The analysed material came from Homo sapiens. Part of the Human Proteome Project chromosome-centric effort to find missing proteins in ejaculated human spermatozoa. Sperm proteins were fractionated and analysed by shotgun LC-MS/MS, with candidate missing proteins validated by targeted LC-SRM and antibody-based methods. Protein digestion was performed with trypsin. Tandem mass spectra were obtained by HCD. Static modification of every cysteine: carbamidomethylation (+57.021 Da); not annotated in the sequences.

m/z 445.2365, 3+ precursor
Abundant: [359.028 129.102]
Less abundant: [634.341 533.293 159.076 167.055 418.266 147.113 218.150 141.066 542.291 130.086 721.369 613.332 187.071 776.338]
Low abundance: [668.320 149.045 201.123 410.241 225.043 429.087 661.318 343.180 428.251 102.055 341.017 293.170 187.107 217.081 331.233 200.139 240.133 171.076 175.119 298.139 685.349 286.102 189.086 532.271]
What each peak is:
102.06 → E immonium
129.10 → y1-H2O
130.09 → y1-NH3
147.11 → y1
159.08 → a2
171.08 → internal ST-H2O
187.07 → b2
189.09 → internal ST
200.14 → y2-H2O
201.12 → y2-NH3
217.08 → internal TD
218.15 → y2
298.14 → b3-NH3
331.23 → y3
410.24 → b4-H2O
418.27 → y4
428.25 → b4
533.29 → y5
542.29 → b5
613.33 → b6
634.34 → y6
721.37 → y7
Best candidate: GEKINASTDSLAK
Assignment confidence: almost certain, 99%
Could also be: none in contention
Mass error: -0.6 ppm | Share of listed intensity explained: 56% | Protein: A-kinase anchor protein 4 (AKAP4, Q5JQC9) | Stretches of unproven order: G1-E2, K3-I4